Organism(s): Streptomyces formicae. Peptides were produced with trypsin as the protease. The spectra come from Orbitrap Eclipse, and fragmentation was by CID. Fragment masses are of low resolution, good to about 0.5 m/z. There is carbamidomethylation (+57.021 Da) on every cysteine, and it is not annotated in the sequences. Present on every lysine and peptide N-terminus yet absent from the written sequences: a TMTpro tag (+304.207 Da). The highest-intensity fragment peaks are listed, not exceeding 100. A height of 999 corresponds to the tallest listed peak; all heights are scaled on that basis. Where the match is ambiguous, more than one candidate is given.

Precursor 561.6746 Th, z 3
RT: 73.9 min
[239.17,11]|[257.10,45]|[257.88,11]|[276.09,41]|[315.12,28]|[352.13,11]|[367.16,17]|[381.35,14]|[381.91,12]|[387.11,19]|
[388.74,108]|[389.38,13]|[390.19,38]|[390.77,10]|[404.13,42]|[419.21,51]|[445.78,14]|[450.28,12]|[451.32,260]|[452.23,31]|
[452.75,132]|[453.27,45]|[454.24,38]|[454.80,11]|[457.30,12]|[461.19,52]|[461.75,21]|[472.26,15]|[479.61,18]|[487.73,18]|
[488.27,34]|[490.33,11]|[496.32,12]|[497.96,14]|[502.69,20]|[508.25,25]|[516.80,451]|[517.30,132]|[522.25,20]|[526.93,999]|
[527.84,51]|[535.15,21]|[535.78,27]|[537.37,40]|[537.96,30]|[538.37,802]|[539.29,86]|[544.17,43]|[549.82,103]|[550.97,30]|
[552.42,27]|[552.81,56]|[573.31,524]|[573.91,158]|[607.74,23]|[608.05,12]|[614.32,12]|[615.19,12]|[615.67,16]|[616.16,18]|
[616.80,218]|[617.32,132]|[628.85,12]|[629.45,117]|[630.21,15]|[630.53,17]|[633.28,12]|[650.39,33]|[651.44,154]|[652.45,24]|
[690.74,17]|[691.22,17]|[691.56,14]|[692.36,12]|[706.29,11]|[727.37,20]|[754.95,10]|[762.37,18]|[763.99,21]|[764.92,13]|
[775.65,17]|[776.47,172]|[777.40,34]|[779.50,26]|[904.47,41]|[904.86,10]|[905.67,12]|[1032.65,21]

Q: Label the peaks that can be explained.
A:
451.32 y1
538.37 y2
651.44 y3
779.50 y4
390.19 y4++
419.21 b1
629.45 b3
776.47 b4
388.74 b4++
904.47 b5
452.75 b5++
1032.65 b6
516.80 b6++
573.31 b7++
616.80 b8++
488.27 a2
452.23 y1 iso1
539.29 y2 iso1
652.45 y3 iso1
777.40 b4 iso1

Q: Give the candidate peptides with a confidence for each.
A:
  NPLFQQISK (prob. 0.99)

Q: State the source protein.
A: Polyketide cyclase (KY5_6658, A0A291QJJ2), residues 68 to 76.